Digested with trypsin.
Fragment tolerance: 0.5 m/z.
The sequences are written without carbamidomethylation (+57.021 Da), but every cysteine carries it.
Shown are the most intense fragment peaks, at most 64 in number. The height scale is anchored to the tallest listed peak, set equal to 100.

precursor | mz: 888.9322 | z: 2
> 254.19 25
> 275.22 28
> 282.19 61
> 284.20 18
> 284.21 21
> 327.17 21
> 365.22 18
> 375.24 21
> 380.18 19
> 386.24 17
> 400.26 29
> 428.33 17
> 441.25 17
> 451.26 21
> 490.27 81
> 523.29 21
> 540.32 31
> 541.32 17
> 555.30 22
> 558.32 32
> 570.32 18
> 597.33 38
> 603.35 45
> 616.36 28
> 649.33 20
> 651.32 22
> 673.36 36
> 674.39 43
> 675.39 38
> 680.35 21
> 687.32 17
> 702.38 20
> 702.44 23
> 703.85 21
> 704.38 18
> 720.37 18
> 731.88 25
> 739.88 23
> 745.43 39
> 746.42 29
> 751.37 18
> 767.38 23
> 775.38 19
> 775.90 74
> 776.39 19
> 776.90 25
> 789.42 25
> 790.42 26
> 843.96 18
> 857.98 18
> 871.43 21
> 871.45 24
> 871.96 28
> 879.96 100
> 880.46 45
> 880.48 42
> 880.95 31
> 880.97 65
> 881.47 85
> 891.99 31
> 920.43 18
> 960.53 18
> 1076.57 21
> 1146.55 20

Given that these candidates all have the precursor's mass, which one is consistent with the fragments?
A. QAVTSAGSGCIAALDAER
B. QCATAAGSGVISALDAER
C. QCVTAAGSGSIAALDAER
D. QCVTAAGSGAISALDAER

Option A: QAVTSAGSGCIAALDAER.

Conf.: confident
Interpreted peaks: b3-NH3+ at 282.19, y3+ at 375.24, b4+ at 400.26, y4+ at 490.27, b6-H2O+ at 540.32, b6+ at 558.32, b7-H2O+ at 597.33, y5+ at 603.35, y6+ at 674.39, b8+ at 702.44, y15++ at 739.88, y7+ at 745.43, y16++ at 789.42, precursor-H2O++ at 879.96, a13+ at 1146.55